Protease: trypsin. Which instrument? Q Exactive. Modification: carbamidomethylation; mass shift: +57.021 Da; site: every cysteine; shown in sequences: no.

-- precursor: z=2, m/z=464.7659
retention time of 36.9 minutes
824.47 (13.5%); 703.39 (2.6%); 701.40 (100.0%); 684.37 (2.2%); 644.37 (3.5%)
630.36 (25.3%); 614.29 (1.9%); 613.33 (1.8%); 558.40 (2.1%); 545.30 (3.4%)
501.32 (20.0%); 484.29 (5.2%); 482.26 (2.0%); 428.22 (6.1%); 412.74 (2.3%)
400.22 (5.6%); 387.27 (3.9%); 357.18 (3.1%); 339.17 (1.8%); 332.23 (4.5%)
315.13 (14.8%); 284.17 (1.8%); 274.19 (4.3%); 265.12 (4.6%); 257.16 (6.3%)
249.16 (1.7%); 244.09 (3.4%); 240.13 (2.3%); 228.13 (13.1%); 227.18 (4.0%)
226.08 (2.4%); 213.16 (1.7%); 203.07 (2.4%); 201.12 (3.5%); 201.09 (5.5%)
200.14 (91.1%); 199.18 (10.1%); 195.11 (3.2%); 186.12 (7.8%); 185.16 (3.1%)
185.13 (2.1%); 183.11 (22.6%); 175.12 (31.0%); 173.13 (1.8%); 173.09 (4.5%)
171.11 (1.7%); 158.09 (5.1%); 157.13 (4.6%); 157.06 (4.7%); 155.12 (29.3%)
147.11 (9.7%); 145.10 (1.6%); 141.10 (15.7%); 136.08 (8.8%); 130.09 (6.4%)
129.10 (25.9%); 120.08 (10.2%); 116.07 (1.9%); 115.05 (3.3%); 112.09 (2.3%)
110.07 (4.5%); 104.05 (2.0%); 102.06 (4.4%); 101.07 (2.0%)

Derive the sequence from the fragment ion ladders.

In neutral form, the 2+ precursor at m/z 464.7659 has a mass of 927.517 Da.

y series | from C-terminus | start H2O + H+ (19.018):
y1 175.12: +156.10 = R
y2 274.19: +99.07 = V
y3 387.27: +113.08 = L/I
y4 501.32: +114.05 = N
y5 630.36: +129.04 = E
y6 701.40: +71.04 = A
From the last y ion up to MH+: 227.12 = a gap that fits A + R, or L/I + N, or Q + V (order open)

b series, read from the N-terminus, starting from a proton (1.007):
b2 228.13: +227.12 = a gap that fits A + R, or L/I + N, or Q + V (order open)
b4 428.22: +200.09 = a gap that fits A + E (order open)

Sequence with mass gaps: <gap 227.12>AENLVR. Read L as L or I.

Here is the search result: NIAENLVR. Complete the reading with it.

227.12: NI, 227.127 by calculation
Whole peptide: calculated 927.514 Da, measured 927.517.

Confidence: 99%
Marked peaks: 102.06 -> imm E | 112.09 -> imm R-NH3 | 157.13 -> internal IA-CO | 158.09 -> y1-NH3 | 173.09 -> internal AE-CO | 175.12 -> y1 | 185.13 -> internal IA | 185.16 -> internal LV-CO | 200.14 -> a2 | 201.09 -> internal AE | 213.16 -> internal LV | 226.08 -> internal EN-H2O | 228.13 -> b2 | 244.09 -> internal EN | 257.16 -> y2-NH3 | 274.19 -> y2 | 315.13 -> internal AEN | 339.17 -> internal ENL-H2O | 357.18 -> internal ENL | 387.27 -> y3 | 400.22 -> a4 | 428.22 -> b4 | 484.29 -> y4-NH3 | 501.32 -> y4 | 613.33 -> y5-NH3 | 630.36 -> y5 | 684.37 -> y6-NH3 | 701.40 -> y6